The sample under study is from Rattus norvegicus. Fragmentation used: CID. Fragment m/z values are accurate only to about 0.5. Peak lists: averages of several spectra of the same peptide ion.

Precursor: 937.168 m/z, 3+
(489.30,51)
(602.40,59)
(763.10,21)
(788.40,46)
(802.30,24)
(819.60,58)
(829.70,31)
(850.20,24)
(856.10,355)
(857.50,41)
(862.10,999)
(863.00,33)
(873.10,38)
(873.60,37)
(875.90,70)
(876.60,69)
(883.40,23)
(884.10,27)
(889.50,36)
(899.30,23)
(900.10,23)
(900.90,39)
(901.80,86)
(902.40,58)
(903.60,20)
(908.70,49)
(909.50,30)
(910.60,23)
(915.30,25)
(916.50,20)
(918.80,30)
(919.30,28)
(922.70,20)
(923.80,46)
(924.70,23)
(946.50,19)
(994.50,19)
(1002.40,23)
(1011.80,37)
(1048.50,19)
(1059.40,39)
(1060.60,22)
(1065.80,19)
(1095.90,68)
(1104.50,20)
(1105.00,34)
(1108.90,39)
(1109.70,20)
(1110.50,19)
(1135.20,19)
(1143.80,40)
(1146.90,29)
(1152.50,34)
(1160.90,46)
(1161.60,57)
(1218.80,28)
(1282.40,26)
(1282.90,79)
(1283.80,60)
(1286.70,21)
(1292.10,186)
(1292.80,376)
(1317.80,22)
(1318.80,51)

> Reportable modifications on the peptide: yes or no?
The answer is no.

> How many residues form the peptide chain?
Peptide length = 25 residues.

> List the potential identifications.
1. LLPSLDELLASNSHFLLGTWLDQAR 0.99

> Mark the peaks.
* 862.10 = y23 3+
* 1292.10 = y23 2+
* 602.40 = y5
* 819.60 = b15 2+
* 489.30 = y4
* 908.70 = y16 2+
* 788.40 = y6
* 1143.80 = y20 2+
* 873.10 = y15 2+
* 889.50 = y7
* 1218.80 = b22 2+
* 946.50 = y8

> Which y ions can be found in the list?
y4, y5, y6, y7, y8, y15, y16, y20 and y23.